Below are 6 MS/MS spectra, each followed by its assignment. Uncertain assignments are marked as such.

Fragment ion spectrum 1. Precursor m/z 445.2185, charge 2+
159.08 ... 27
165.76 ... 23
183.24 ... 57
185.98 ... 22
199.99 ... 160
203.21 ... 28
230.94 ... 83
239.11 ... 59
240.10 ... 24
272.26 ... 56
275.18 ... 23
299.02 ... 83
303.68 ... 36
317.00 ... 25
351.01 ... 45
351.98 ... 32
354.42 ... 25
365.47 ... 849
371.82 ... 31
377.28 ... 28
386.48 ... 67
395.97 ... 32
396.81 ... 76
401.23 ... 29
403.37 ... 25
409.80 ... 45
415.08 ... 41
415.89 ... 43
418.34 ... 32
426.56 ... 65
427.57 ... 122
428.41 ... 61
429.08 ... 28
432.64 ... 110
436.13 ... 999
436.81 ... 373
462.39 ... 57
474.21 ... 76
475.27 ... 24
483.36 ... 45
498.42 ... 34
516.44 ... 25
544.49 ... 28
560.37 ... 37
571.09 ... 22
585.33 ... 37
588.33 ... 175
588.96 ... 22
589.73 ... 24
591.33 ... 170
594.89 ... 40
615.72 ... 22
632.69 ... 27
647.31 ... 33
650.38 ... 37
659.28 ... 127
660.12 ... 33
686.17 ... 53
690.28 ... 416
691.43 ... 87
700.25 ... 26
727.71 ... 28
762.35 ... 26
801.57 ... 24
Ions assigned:
y(5)	591.33
y(6) +V	690.28
b(2) +AQ	199.99
b(3) +V	299.02
b(6) +EEE	686.17
p-H2O^2	436.13
y(6) 13C	691.43
Candidates, best first:
- AQVEEEGK, 95%
Measured neutral mass: 888.422 Da

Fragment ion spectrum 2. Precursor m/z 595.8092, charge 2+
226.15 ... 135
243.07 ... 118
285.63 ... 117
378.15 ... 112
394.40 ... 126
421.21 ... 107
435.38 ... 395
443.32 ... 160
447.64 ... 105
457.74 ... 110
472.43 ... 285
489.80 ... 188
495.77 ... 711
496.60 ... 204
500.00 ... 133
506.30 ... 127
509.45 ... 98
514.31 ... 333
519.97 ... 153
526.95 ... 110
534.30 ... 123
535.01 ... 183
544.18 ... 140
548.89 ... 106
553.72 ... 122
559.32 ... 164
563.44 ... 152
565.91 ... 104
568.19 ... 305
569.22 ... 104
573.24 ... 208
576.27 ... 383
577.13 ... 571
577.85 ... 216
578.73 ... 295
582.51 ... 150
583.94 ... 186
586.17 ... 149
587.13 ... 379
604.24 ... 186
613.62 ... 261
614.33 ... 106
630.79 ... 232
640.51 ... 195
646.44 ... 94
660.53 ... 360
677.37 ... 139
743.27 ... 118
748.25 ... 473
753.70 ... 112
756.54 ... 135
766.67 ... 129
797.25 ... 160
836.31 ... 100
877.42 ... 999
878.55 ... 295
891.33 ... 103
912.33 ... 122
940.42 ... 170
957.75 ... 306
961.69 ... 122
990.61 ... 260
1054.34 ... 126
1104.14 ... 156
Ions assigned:
y(4)	435.38
y(5) +Q	563.44
y(6) +N	677.37
y(7) +A	748.25
y(8) +E	877.42
y(9) +I	990.61
y(9)^2	495.77
b(4)	443.32
b(5) +A	514.31
b(7) +NQ	756.54
b(9) +SN	957.75
b(9)-NH3	940.42
p-H2O^2	587.13
y(8) 13C	878.55
Candidates, best first:
- SLIEANQSNSK, 99%
Measured neutral mass: 1189.604 Da

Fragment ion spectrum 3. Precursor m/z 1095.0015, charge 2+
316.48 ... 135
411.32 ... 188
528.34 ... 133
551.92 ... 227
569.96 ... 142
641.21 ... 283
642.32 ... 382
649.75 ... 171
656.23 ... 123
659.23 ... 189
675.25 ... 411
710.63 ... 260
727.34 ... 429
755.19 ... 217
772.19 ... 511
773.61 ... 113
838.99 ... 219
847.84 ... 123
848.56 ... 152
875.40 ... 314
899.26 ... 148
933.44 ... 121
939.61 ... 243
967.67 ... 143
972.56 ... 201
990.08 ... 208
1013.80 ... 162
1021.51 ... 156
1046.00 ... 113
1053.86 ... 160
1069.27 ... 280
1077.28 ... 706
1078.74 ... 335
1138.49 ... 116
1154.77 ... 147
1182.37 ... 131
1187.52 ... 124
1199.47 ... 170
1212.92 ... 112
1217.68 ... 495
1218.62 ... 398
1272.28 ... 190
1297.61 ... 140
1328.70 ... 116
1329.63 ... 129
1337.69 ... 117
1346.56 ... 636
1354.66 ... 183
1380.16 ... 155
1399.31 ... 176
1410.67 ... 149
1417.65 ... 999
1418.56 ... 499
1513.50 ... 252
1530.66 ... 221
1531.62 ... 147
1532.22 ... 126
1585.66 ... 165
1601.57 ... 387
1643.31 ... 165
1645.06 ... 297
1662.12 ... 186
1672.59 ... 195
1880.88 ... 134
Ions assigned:
y(4)	528.34
y(5) +M[Oxidation]	675.25
y(7) +SI	875.40
y(10) +NNN	1217.68
y(11) +E	1346.56
y(12) +A	1417.65
y(13) +I	1530.66
y(14) +A	1601.57
y(15) +A	1672.59
b(7)	659.23
b(8) +I	772.19
y(10)-H2O	1199.47
y(11)-NH3	1329.63
b(7)-H2O	641.21
b(7)-NH3	642.32
b(8)-NH3	755.19
b(11)-NH3	1069.27
b(12)-H2O	1182.37
b(13)-NH3	1297.61
y(10) 13C	1218.62
y(12) 13C	1418.56
y(13) 13C	1531.62
Candidates, best first:
- DDSQAAAIAENNNSIM[Oxidation]SFFK, 90%
Measured neutral mass: 2187.988 Da

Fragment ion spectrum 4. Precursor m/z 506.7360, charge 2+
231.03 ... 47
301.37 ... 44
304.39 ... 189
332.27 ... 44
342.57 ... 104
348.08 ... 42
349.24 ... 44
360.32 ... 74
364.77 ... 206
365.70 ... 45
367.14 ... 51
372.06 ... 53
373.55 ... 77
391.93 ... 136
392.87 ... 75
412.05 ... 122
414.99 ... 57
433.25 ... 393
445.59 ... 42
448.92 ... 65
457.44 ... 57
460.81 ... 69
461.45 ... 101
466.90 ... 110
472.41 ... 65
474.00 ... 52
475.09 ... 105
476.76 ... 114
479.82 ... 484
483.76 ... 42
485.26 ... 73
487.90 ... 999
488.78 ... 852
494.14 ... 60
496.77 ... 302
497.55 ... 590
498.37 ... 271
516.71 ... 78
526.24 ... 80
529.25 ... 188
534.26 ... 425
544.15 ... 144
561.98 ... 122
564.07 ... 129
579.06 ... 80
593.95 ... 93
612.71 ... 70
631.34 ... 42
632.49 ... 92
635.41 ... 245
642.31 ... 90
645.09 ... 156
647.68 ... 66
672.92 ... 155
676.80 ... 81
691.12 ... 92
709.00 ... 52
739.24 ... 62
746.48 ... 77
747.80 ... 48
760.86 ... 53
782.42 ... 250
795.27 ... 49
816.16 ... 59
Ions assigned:
y(3) +EER	433.25
y(4) +T	534.26
y(5) +T	635.41
y(6) +F	782.42
y(6)^2	391.93
p-H2O^2	497.55
Candidates, best first:
- ETFTTEER, 80%
Measured neutral mass: 1011.457 Da

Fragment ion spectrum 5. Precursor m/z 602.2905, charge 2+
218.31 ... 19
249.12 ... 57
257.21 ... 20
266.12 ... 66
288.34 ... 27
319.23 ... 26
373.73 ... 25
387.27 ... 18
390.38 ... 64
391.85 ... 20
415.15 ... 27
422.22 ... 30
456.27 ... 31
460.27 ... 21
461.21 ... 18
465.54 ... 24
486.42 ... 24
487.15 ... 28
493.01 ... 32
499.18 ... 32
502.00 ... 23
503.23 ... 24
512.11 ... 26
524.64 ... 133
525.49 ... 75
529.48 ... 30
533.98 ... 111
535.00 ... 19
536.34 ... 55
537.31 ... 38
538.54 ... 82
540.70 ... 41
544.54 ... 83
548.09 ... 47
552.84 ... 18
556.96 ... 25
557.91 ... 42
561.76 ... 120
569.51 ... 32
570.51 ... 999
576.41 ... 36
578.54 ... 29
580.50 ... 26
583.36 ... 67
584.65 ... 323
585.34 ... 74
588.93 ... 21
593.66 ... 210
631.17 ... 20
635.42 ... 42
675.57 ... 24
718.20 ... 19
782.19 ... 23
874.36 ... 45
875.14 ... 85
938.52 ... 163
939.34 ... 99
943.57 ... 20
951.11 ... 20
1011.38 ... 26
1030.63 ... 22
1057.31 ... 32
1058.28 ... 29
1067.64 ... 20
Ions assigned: no ion series assigned
Candidates, best first: unidentified
Measured neutral mass: 1202.566 Da

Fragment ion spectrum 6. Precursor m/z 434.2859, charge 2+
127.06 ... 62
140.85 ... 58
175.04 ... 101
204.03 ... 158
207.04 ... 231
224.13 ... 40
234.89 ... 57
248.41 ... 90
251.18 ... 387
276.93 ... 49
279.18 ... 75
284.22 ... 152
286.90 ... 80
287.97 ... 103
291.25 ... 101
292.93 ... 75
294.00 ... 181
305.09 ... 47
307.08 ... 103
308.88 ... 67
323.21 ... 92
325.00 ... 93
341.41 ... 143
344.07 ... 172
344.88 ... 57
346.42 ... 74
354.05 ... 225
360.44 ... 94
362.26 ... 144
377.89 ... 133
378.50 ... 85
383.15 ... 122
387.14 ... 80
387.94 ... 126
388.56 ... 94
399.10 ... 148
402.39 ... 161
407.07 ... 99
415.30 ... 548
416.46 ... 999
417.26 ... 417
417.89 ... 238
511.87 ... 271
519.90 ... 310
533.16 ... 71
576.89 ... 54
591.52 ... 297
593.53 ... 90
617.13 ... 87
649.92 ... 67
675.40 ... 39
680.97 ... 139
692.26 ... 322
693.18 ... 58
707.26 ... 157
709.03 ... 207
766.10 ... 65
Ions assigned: no ion series assigned
Candidates, best first: no peptide assigned
Measured neutral mass: 866.557 Da

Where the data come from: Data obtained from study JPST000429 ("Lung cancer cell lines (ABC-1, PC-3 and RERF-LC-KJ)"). This one is from Homo sapiens. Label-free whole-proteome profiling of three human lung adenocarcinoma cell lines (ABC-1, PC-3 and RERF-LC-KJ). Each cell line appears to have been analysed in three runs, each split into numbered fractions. Proteolysis: trypsin. Instrument: LTQ Orbitrap, CID. Low-resolution MS/MS; allow 0.5 m/z on fragment masses.